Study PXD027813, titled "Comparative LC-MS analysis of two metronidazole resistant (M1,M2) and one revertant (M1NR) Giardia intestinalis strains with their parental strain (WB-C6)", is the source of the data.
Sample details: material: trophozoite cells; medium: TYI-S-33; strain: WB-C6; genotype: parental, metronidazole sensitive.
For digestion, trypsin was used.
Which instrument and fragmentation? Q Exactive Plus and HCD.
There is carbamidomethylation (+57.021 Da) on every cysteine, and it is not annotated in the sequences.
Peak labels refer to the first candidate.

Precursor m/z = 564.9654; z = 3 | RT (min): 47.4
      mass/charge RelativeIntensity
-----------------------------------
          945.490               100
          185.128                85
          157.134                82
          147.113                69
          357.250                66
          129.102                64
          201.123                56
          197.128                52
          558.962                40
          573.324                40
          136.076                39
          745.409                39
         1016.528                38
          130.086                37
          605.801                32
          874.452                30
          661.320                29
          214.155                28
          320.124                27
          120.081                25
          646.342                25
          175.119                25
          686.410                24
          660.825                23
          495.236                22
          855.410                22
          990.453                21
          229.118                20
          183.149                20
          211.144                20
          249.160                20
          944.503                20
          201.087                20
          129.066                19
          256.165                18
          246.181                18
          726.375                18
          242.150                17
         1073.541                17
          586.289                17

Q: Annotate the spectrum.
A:
- 147.113: y1 +K
- 357.250: y3 +PI
- 573.324: y5 +SE
- 686.410: y6 +L
- 1073.541: y9 +EEE
- 605.801: y10²⁺ +H
- 726.375: y12²⁺ +IQ
- 242.150: b2 +QI
- 129.102: y1-H2O
- 130.086: y1-NH3
- 660.825: y11-H2O²⁺
- 661.320: y11-NH3²⁺
- 990.453: b8-NH3
- 495.236: b8-H2O²⁺
- 214.155: a2
- 558.962: prec-H2O³⁺

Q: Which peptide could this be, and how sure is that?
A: {"QIIQHEEELSEPIK": "confident"}
Likely also present: LAAEVQELEK, charge 2, m/z 565.31; its peaks: b2 185.128, b3 256.165, y5 646.342, y6 745.409, y7 874.452, y8 945.490, y9 1016.528